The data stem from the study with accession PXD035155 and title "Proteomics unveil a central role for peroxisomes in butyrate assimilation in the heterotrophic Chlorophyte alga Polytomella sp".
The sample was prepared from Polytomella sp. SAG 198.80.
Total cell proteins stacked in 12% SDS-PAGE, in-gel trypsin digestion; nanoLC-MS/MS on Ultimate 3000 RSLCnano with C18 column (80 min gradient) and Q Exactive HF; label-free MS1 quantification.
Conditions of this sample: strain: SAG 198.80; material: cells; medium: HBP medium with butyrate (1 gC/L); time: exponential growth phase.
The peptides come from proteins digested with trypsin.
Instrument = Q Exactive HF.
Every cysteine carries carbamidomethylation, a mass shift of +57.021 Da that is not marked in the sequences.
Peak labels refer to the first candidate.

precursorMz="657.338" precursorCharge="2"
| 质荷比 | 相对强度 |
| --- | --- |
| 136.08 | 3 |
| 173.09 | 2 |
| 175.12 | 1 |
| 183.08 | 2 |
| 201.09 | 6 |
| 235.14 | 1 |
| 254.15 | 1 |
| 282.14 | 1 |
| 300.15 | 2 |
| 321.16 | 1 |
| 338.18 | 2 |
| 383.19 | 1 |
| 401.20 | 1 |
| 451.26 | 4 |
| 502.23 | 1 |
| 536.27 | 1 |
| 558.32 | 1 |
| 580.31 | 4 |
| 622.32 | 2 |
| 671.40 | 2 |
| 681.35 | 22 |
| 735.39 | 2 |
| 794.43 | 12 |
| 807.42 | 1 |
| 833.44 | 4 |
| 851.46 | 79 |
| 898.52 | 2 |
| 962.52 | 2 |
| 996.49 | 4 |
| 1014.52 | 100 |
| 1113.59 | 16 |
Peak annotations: [(136.08, "Imm-Y"), (173.09, "a2"), (175.12, "y1"), (183.08, "b2-18"), (201.09, "b2"), (282.14, "b3-18"), (300.15, "b3"), (321.16, "y2-17"), (338.18, "y2"), (401.20, "int GLTE"), (451.26, "y3"), (502.23, "b5-18"), (580.31, "y4"), (681.35, "y5"), (794.43, "y6"), (851.46, "y7"), (1014.52, "y8"), (1113.59, "y9")]
Matches:
1) EAVYGLTEIYR, probability 99%
Modified residues: none; Chemical formula: C60H92N14O19; Calculated mass: 1312.6663 Da; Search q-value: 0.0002